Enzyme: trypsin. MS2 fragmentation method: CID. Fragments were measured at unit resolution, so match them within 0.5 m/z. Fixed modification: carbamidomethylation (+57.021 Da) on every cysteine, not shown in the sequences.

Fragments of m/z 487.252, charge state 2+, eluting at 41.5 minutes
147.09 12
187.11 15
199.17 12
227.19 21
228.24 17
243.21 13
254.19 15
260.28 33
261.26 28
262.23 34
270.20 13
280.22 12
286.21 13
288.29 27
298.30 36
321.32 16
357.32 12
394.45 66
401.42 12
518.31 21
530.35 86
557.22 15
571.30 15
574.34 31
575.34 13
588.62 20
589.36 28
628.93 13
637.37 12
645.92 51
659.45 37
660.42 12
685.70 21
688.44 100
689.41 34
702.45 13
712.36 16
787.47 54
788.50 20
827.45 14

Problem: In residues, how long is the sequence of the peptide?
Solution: The peptide has 9 residues.

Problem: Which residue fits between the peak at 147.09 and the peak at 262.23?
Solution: gap=115.14; residue=aspartate (D); residue mass=115.03

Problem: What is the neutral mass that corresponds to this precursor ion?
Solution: Neutral mass: 972.489 Da; formula: (m/z − 1.00728) × 2.

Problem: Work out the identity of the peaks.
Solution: 147.09 (y1 +K) | 262.23 (y2 +D) | 574.34 (y5 +QAL) | 688.44 (y6 +N) | 787.47 (y7 +V) | 394.45 (y7++) | 187.11 (b2 +AD) | 286.21 (b3 +V) | 712.36 (b7) | 827.45 (b8 +D) | 571.30 (a6) | 575.34 (y5 isotope) | 689.41 (y6 isotope) | 788.50 (y7 isotope)

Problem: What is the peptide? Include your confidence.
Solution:
* ADVNQALDK	98%

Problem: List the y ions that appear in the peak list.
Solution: y1, y2, y5, y6 and y7.

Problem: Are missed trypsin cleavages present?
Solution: No, none.